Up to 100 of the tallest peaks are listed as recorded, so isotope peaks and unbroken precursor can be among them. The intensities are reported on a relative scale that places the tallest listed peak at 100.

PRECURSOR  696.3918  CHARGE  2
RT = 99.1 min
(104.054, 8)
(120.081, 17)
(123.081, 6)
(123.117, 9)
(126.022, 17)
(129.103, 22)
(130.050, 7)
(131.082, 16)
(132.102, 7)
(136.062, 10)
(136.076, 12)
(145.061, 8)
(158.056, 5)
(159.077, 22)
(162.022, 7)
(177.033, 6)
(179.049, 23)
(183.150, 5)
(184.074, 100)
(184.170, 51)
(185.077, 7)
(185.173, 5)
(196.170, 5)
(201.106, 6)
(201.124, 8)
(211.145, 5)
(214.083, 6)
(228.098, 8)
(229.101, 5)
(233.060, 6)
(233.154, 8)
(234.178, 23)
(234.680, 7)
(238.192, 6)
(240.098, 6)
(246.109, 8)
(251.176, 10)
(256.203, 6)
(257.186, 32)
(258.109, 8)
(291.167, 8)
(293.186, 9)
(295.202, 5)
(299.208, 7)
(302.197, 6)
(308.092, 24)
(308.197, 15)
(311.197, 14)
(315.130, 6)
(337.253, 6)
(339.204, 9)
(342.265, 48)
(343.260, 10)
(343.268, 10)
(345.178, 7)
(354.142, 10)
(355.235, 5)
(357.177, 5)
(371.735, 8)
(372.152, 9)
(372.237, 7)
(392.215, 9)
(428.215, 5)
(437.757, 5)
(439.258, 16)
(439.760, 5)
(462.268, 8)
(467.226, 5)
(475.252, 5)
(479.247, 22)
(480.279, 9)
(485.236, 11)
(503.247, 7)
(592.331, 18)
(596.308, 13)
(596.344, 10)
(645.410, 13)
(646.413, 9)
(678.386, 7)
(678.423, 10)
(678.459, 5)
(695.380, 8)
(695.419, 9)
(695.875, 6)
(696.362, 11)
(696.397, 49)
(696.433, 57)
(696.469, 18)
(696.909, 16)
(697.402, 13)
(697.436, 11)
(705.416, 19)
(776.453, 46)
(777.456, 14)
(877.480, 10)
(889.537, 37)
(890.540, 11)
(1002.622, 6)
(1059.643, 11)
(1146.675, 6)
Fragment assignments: y3 = 291.167, y4 = 392.215, y5 = 479.247, y6 = 592.331, y7 = 705.416, y8 = 776.453, y9 = 889.537, y10 = 1002.622, y11 = 1059.643, y12 = 1146.675, b2 = 159.077, b3 = 246.109, b6 = 503.247, y1-H2O = 129.103, b3-H2O = 228.098, b4-H2O = 315.130, b5-H2O = 372.152, b6-H2O = 485.236, a2 = 131.082, a6 = 475.252, parent^2+ = 696.397, SSGL internal = 345.178, GLIA internal = 355.235, y8 iso1 = 777.456, y9 iso1 = 890.540
Candidates:
#1 SASSGLIALLSTGSK - 99%
PTMs: none; Calculated monoisotopic mass: 1390.7668 Da; Bond coverage: 11 of 14; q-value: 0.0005; Protein: Translocon-associated protein subunit gamma (Ssr3, Q9DCF9); Location: 171-185; Taxon: Mus musculus; Order taken from the database: S1-A2, G13-K15

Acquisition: The sample material stems from Mus musculus. Experimental condition: material: liver; strain: C57BL/KS; genotype: Lepr db/+; health: lean control; time: age 15 weeks. Protease digestion: not performed. Spectra were acquired by HCD fragmentation.